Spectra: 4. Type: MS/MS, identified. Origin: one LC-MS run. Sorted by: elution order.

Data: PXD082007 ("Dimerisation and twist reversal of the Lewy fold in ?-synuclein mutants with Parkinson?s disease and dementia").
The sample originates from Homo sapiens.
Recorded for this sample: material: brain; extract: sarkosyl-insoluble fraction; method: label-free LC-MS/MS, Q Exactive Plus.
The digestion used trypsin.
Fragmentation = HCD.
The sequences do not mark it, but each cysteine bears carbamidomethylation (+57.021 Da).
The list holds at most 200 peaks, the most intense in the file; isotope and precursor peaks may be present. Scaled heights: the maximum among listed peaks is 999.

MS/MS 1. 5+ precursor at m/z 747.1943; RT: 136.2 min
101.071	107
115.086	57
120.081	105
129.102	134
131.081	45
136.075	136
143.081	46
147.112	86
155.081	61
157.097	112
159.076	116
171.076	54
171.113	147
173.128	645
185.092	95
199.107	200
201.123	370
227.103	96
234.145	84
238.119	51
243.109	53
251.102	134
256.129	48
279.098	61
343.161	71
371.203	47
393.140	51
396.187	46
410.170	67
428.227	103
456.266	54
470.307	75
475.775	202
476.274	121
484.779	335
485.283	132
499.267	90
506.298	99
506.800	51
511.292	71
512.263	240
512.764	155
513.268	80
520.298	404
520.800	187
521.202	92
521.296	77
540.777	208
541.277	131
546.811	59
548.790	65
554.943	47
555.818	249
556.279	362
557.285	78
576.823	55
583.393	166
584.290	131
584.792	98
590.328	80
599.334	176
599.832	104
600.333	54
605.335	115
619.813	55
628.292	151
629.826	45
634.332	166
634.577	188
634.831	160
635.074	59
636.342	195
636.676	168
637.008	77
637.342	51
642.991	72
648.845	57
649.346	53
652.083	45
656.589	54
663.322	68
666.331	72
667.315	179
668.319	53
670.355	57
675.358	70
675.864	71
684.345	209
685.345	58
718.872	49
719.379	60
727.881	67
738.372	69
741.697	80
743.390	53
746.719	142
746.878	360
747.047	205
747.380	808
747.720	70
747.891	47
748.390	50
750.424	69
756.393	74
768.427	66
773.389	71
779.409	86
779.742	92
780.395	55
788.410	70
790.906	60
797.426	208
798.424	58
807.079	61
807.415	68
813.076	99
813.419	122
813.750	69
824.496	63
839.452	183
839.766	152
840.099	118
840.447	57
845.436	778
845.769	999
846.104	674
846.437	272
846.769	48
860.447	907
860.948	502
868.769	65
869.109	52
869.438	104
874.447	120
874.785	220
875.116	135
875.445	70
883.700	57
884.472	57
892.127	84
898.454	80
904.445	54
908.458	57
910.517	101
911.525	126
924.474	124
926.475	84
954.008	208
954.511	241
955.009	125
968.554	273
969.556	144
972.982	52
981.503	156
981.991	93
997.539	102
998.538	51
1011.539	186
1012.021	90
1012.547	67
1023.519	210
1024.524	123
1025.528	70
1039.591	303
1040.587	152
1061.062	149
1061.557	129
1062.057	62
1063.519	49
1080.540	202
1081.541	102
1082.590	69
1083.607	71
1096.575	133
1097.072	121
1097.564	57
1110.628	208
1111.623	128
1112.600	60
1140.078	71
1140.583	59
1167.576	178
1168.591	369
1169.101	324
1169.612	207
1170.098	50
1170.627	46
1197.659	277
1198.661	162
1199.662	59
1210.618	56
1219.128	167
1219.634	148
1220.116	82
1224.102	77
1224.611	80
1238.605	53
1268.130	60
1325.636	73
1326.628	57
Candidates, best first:
1. TVIRLPSGSGAASPTGSAVDIRAGAISASGPELQGAGHSK selected as M+1 (99%)
Formula: C157H264N50O55 | Theoretical neutral mass: 3729.9398 Da | Share of listed intensity explained: 65% | Bonds covered: 29 of 39 | Residues whose order the peaks leave open: T1-V2, I3-R4, P6-G8, V19-D20, I21-I26
Fragment assignments: {"101.07": "imm(Q)", "115.09": "internal AA-CO", "129.10": "y1-H2O+", "131.08": "internal AS-CO", "143.08": "internal AA", "147.11": "y1+", "155.08": "internal GP", "157.10": "internal PS-CO", "159.08": "internal AS", "171.11": "internal AV", "173.13": "a2+", "185.09": "internal PS", "199.11": "internal PT", "201.12": "b2+", "227.10": "internal PE", "234.15": "y2+", "238.12": "internal ASP-H2O", "256.13": "internal ASP", "343.16": "internal SPTG", "371.20": "y3+", "428.23": "y4+", "456.27": "b9++", "470.31": "b4+", "475.78": "b10-H2O++", "476.27": "b10-H2O++ isotope", "484.78": "b10++", "485.28": "b10++ isotope", "499.27": "y5+", "511.29": "b11-H2O++", "512.26": "y10++", "512.76": "y10++ isotope", "513.27": "internal PTGSAV", "520.30": "b11++", "520.80": "b11++ isotope", "540.78": "y11++", "541.28": "y11++ isotope", "546.81": "b12-H2O++", "555.82": "b12++", "556.28": "y6+", "557.29": "y6+ isotope", "583.39": "b5+", "584.29": "y12++", "584.79": "y12++ isotope", "590.33": "b13-H2O++", "599.33": "b13++", "599.83": "b13++ isotope", "600.33": "b13++ 2nd isotope", "619.81": "y13++", "636.34": "y20+++", "636.68": "y20+++ isotope", "637.01": "y20+++ 2nd isotope", "637.34": "y20+++ 3rd isotope", "663.32": "y14++", "666.33": "y7-H2O+", "667.32": "y7-NH3+", "668.32": "y7-NH3+ isotope", "684.35": "y7+", "685.35": "y7+ isotope", "743.39": "parent-H2O^5", "779.41": "y25+++", "779.74": "y25+++ isotope", "780.40": "y8-NH3+", "797.43": "y8+", "798.42": "y8+ isotope", "813.08": "y26+++", "824.50": "b8+", "845.44": "y27+++", "845.77": "y27+++ isotope", "846.10": "y27+++ 2nd isotope", "846.44": "y27+++ 3rd isotope", "874.45": "y28+++", "874.79": "y28+++ isotope", "875.12": "y28+++ 2nd isotope", "875.45": "y28+++ 3rd isotope", "884.47": "b29+++", "908.46": "y9-H2O+", "911.53": "b9+", "926.48": "y9+", "954.01": "y20++", "954.51": "y20++ isotope", "955.01": "y20++ 2nd isotope", "968.55": "b10+", "969.56": "b10+ isotope", "1023.52": "y10+", "1024.52": "y10+ isotope", "1025.53": "y10+ 2nd isotope", "1039.59": "b11+", "1040.59": "b11+ isotope", "1061.06": "y22++", "1061.56": "y22++ isotope", "1062.06": "y22++ 2nd isotope", "1063.52": "y11-NH3+", "1080.54": "y11+", "1081.54": "y11+ isotope", "1096.58": "y23++", "1097.07": "y23++ isotope", "1097.56": "y23++ 2nd isotope", "1110.63": "b12+", "1111.62": "b12+ isotope", "1140.08": "y24++", "1140.58": "y24++ isotope", "1167.58": "y12+", "1168.59": "y25++", "1169.10": "y25++ isotope", "1169.61": "y25++ 2nd isotope", "1197.66": "b13+", "1198.66": "b13+ isotope", "1199.66": "b13+ 2nd isotope", "1219.13": "y26++", "1219.63": "y26++ isotope", "1238.61": "y13+", "1325.64": "y14+"}

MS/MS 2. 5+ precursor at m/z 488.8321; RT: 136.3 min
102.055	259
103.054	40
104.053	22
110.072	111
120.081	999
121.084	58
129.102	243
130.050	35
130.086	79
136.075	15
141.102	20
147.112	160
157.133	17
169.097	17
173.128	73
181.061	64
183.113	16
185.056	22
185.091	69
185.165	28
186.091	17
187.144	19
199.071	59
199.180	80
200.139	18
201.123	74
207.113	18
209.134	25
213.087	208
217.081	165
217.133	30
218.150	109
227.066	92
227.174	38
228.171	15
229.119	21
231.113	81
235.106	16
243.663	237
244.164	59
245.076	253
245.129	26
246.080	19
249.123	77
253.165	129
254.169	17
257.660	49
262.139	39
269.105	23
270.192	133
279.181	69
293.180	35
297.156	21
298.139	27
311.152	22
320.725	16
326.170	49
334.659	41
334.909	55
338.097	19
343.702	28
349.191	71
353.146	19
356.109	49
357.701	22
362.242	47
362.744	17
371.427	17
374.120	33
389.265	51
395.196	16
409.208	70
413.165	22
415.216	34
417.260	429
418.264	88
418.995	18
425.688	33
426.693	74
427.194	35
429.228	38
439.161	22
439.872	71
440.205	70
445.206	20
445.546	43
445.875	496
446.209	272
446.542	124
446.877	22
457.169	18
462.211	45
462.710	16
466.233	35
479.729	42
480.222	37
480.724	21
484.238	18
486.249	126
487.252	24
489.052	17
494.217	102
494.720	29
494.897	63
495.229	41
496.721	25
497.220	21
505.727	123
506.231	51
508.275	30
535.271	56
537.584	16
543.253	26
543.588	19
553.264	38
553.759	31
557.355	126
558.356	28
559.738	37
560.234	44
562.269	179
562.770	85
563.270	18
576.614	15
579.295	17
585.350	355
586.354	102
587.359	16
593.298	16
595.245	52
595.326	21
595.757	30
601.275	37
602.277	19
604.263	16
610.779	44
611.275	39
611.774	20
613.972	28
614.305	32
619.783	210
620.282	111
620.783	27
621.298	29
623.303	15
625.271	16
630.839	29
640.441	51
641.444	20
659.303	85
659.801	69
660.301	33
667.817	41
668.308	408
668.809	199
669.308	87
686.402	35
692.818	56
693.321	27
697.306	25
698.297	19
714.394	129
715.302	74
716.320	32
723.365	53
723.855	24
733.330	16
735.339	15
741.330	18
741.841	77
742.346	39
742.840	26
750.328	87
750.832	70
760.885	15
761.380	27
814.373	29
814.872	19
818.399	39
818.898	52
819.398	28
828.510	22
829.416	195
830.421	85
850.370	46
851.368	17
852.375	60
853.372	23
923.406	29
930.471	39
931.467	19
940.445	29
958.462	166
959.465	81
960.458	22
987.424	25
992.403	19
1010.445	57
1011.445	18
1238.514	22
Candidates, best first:
1. LRFPAEDEFPDLSAHNN(deam)HMAK (90%)
2. LRFPAEDEFPDLSAHN(deam)NHMAK (5%)
These differ only in where the modification sits.
Formula: C107H158N30O34S | Theoretical neutral mass: 2439.1277 Da | Share of listed intensity explained: 73% | Bonds covered: 18 of 20 | Residues whose order the peaks leave open: L1-R2, H15-N16
Fragment assignments for the first candidate: {"102.06": "imm(E)", "104.05": "imm(M)", "110.07": "imm(H)", "120.08": "imm(F)", "121.08": "imm(F) isotope", "129.10": "y1-H2O+", "130.09": "y1-NH3+", "141.10": "internal PA-CO", "147.11": "y1+", "169.10": "internal PA", "185.09": "internal PD-CO", "200.14": "y2-H2O+", "201.12": "y2-NH3+", "209.13": "b3++", "213.09": "internal PD", "217.08": "internal ED-CO", "217.13": "internal FP-CO", "218.15": "y2+", "227.07": "internal ED-H2O", "229.12": "internal DL", "245.08": "internal ED", "245.13": "internal FP", "246.08": "internal ED isotope", "253.17": "b2-NH3+", "254.17": "b2-NH3+ isotope", "257.66": "b4++", "269.11": "internal HM", "270.19": "b2+", "293.18": "b5++", "298.14": "internal PAE", "326.17": "internal PDL", "349.19": "y3+", "356.11": "internal EDE-H2O", "357.70": "b6++", "374.12": "internal EDE", "389.27": "a3+", "413.17": "internal PAED", "415.22": "b7++", "417.26": "b3+", "418.26": "b3+ isotope", "426.69": "y7++", "427.19": "y7++ isotope", "445.21": "internal FPAE", "445.88": "y12+++", "446.21": "y12+++ isotope", "446.54": "y12+++ 2nd isotope", "446.88": "y12+++ 3rd isotope", "462.21": "y8++", "462.71": "y8++ isotope", "479.73": "b8++", "484.24": "internal PDLSA", "486.25": "y4+", "487.25": "y4+ isotope", "494.90": "y13+++", "495.23": "y13+++ isotope", "496.72": "y9-H2O++", "497.22": "y9-H2O++ isotope", "505.73": "y9++", "506.23": "y9++ isotope", "553.26": "b9++", "553.76": "y10-NH3++", "557.36": "a5+", "558.36": "a5+ isotope", "562.27": "y10++", "562.77": "y10++ isotope", "563.27": "y10++ 2nd isotope", "585.35": "b5+", "586.35": "b5+ isotope", "587.36": "b5+ 2nd isotope", "601.28": "y5+", "602.28": "y5+ isotope", "610.78": "y11-H2O++", "611.28": "y11-H2O++ isotope", "611.77": "y11-H2O++ 2nd isotope", "619.78": "y11++", "620.28": "y11++ isotope", "620.78": "y11++ 2nd isotope", "621.30": "internal PDLSAH", "659.30": "b11++", "659.80": "b11++ isotope", "660.30": "b11++ 2nd isotope", "668.31": "y12++", "668.81": "y12++ isotope", "669.31": "y12++ 2nd isotope", "686.40": "a6+", "698.30": "y6-NH3+", "714.39": "b6+", "733.33": "y13-NH3++", "741.84": "y13++", "742.35": "y13++ isotope", "829.42": "b7+", "830.42": "b7+ isotope", "852.38": "y7+", "853.37": "y7+ isotope", "923.41": "y8+", "930.47": "a8+", "931.47": "a8+ isotope", "940.45": "b8-H2O+", "958.46": "b8+", "959.47": "b8+ isotope", "1010.45": "y9+", "1011.45": "y9+ isotope"}

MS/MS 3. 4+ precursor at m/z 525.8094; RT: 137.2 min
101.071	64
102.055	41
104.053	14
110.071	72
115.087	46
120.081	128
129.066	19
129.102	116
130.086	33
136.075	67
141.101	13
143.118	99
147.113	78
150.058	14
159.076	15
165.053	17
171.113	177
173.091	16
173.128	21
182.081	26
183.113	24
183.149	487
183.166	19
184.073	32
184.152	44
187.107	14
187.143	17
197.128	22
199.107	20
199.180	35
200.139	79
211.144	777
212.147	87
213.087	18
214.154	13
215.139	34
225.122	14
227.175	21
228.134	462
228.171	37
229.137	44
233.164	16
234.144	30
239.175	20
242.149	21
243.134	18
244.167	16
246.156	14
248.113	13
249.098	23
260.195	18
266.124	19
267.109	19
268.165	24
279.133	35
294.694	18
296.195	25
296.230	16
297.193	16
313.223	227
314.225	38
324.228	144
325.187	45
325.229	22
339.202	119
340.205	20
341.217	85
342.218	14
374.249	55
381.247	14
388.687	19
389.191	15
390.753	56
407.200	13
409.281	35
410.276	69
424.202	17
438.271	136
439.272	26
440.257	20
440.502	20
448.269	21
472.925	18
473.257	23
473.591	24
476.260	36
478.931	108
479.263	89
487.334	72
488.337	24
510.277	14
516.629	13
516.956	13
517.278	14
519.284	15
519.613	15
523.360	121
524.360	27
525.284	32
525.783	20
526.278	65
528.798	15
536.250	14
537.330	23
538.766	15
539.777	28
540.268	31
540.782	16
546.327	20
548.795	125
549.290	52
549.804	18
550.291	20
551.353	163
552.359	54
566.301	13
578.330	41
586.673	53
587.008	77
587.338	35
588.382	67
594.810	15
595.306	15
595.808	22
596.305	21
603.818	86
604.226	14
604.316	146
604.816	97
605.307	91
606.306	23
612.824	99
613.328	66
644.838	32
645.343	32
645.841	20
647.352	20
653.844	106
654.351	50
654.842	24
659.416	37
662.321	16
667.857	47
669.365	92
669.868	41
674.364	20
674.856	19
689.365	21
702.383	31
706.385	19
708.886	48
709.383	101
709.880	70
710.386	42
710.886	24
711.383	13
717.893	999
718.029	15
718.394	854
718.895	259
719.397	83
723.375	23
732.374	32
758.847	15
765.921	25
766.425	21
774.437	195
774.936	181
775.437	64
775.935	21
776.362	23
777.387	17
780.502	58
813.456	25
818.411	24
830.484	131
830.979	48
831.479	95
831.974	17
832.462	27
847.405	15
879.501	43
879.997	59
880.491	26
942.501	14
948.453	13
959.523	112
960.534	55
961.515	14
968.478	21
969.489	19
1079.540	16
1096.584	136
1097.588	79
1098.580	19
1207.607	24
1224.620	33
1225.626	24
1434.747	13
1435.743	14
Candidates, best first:
1. IGGLPLIPIQHEGNATLARK selected as M+2 (99%)
Formula: C94H160N28O26 | Theoretical neutral mass: 2097.2059 Da | Share of listed intensity explained: 78% | Bonds covered: 16 of 19 | Residues whose order the peaks leave open: I1-G2, G13-N14, A18-R19
Fragment assignments: {"101.07": "imm(Q)", "102.06": "imm(E)", "110.07": "imm(H)", "129.10": "y1-H2O+", "130.09": "y1-NH3+", "143.12": "a2+", "147.11": "y1+", "171.11": "b2+", "173.09": "internal AT", "183.15": "internal LP-CO", "184.15": "internal LP-CO isotope", "187.14": "internal TL-CO", "197.13": "internal TL-H2O", "199.18": "internal LI-CO", "200.14": "a3+", "211.14": "internal LP", "212.15": "internal LP isotope", "214.15": "internal IQ-CO", "215.14": "internal TL", "227.18": "internal LI", "228.13": "b3+", "229.14": "b3+ isotope", "242.15": "internal IQ", "244.17": "y4++", "249.10": "internal HE-H2O", "266.12": "internal QH", "267.11": "internal HE", "268.17": "internal GLP", "294.69": "y5++", "313.22": "a4+", "314.23": "a4+ isotope", "324.23": "internal LPL", "325.19": "internal GGLP", "325.23": "internal LPL isotope", "339.20": "internal PIQ", "340.21": "internal PIQ isotope", "341.22": "b4+", "342.22": "b4+ isotope", "374.25": "y3+", "381.25": "internal GLPL", "410.28": "a5+", "438.27": "b5+", "439.27": "b5+ isotope", "476.26": "internal PIQH", "478.93": "y13+++", "479.26": "y13+++ isotope", "487.33": "y4+", "488.34": "y4+ isotope", "516.63": "y14+++", "523.36": "a6+", "524.36": "a6+ isotope", "548.80": "y10++", "551.35": "b6+", "552.36": "b6+ isotope", "586.67": "y16+++", "587.01": "y16+++ isotope", "587.34": "y16+++ 2nd isotope", "588.38": "y5+", "603.82": "y11-H2O++", "604.32": "y11-NH3++", "604.82": "y11-NH3++ isotope", "605.31": "internal PIQHE", "606.31": "internal PIQHE isotope", "612.82": "y11++", "613.33": "y11++ isotope", "659.42": "y6+", "662.32": "internal PIQHEG", "669.37": "y12++", "669.87": "y12++ isotope", "708.89": "y13-H2O++", "709.38": "y13-NH3++", "709.88": "y13-NH3++ isotope", "710.39": "y13-NH3++ 2nd isotope", "710.89": "y13-NH3++ 3rd isotope", "717.89": "y13++", "718.39": "y13++ isotope", "718.90": "y13++ 2nd isotope", "719.40": "y13++ 3rd isotope", "765.92": "y14-NH3++", "766.43": "y14-NH3++ isotope", "774.44": "y14++", "774.94": "y14++ isotope", "775.44": "y14++ 2nd isotope", "775.94": "y14++ 3rd isotope", "813.46": "y8-NH3+", "830.48": "y8+", "879.50": "y16++", "880.00": "y16++ isotope", "880.49": "y16++ 2nd isotope", "942.50": "y9-NH3+", "959.52": "y9+", "960.53": "y9+ isotope", "1096.58": "y10+", "1097.59": "y10+ isotope", "1207.61": "y11-NH3+"}

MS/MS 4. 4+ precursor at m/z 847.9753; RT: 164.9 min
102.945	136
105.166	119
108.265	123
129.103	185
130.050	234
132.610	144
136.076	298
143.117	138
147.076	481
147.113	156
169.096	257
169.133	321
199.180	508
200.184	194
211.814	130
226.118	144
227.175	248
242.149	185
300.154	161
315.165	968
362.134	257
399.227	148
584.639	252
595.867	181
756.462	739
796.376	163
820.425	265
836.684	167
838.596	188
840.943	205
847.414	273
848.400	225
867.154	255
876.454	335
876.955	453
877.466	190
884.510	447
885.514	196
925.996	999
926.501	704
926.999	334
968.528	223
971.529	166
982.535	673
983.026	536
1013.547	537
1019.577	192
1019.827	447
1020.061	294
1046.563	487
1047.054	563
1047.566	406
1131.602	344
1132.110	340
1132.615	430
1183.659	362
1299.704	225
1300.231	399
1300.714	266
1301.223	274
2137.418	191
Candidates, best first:
1. QIRSIRCLPLEEGQAVLQLGIEGAPQALSIK selected as M+1 (90%)
Formula: C148H255N43O45S | Theoretical neutral mass: 3386.8708 Da | Share of listed intensity explained: 47% | Bonds covered: 13 of 30 | Residues whose order the peaks leave open: Q1-I2, R3-S4, I5-Q14, G23-A24, P25-I30
Fragment assignments: {"129.10": "y1-H2O+", "147.11": "y1+", "169.10": "internal AP", "226.12": "internal PQ", "242.15": "b2+", "300.15": "internal GIE", "584.64": "b15+++", "756.46": "y7+", "840.94": "b14++", "876.45": "b15++", "876.96": "b15++ isotope", "884.51": "y9+", "885.51": "y9+ isotope", "926.00": "b16++", "926.50": "b16++ isotope", "927.00": "b16++ 2nd isotope", "968.53": "y27+++", "982.54": "b17++", "1013.55": "y10+", "1046.56": "b18++", "1131.60": "b20++", "1132.11": "b20++ isotope", "1132.62": "b20++ 2nd isotope", "1183.66": "y12+"}